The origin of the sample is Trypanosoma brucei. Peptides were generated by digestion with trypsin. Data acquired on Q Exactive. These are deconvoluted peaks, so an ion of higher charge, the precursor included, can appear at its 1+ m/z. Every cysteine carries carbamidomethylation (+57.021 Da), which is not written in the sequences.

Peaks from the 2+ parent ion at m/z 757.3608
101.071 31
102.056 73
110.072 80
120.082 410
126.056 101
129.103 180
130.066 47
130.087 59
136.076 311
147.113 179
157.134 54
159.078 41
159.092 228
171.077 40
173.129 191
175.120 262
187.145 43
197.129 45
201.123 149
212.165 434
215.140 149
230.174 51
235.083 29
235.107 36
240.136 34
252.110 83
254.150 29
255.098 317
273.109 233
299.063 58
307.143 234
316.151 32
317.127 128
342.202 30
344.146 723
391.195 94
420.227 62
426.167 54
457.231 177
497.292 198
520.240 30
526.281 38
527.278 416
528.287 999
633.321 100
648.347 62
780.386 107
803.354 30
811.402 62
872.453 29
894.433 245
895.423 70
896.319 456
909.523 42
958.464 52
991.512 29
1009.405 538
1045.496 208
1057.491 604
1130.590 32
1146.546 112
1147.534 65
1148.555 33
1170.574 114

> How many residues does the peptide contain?
A total of 12 residues.

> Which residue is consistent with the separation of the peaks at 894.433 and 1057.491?
They sit 163.058 apart, and that matches tyrosine (Y) (residue mass 163.063).

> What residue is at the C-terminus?
Arginine, i.e. R.

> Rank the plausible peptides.
(+42.01)-TEALYNFIESER (99%)

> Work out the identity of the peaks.
102.056 E immonium
120.082 F immonium
136.076 Y immonium
175.120 y1
255.098 b2-H2O
273.109 b2
316.151 a3
344.146 b3
391.195 y3
457.231 b4
520.240 y4
633.321 y5
780.386 y6
894.433 y7
1057.491 y8
1170.574 y9

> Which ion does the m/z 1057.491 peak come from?
m/z 1057.491, ion y8, the last 8 residues (YNFIESER), charge 1+.